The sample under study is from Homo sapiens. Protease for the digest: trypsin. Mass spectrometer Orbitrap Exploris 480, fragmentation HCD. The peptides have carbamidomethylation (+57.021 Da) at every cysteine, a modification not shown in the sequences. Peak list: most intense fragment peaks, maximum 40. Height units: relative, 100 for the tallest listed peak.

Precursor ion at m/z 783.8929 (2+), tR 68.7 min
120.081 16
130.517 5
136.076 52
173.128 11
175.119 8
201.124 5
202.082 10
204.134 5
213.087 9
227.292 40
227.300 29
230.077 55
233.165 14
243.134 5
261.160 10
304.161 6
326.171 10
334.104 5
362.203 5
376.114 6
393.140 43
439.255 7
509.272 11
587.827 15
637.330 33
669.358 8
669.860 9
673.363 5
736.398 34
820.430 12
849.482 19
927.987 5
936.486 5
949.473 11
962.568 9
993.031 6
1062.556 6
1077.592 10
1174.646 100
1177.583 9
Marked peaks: imm. F at 120.081 | imm. Y at 136.076 | a2 at 202.082 | y2 at 204.134 | int PD at 213.087 | b2 at 230.077 | int PDL at 326.171 | y4 at 362.203 | b3-NH3 at 376.114 | b3 at 393.140 | int PDLI at 439.255 | y5 at 509.272 | y12^2 at 587.827 | y7 at 637.330 | y13^2 at 669.358 | y13^2 13C at 669.860 | y8 at 736.398 | y9 at 849.482 | y10 at 962.568 | y11 at 1077.592 | y12 at 1174.646
Peptide: NDYPDLIVGAFGTGK
Conf.: very strong
Modified residues: none; Monoisotopic mass: 1565.7726 Da; Explained intensity: 70%; Bond coverage: 10 of 14; Protein match: Integrin alpha-8 (ITGA8, P53708); Precursor neutral mass: 1565.771 Da